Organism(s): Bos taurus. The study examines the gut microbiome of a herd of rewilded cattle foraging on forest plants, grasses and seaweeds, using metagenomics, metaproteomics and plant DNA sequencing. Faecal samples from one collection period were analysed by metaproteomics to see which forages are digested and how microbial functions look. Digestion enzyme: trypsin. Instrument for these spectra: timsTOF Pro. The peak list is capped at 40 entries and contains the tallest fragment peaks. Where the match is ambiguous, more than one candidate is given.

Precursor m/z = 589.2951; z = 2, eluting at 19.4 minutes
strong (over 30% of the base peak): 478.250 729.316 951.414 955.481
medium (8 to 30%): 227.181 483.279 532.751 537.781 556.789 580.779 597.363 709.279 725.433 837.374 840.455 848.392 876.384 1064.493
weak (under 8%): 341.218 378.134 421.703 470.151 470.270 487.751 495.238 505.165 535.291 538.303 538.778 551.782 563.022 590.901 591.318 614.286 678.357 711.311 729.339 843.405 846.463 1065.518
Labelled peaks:
y6	709.279
y7	837.374
y8	951.414
y9	1064.493
y9²⁺	532.751
b3	341.218
b5	597.363
b6	725.433
b7	840.455
b8	955.481
b8²⁺	478.250
b9²⁺	551.782
precursor-NH3²⁺	580.779
Potential peptides:
1. ILNKQQDDFG: confident
Calculated monoisotopic mass: 1176.5775 Da | Explained intensity: 59% | Backbone bonds with an ion: 9 of 9 | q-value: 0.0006 | Source protein: Serotransferrin (TF, Q29443) | Residues: 626-635 | Neutral mass: 1176.576 Da | Termini: one end was not made by the enzyme | Residues the ladder does not order: none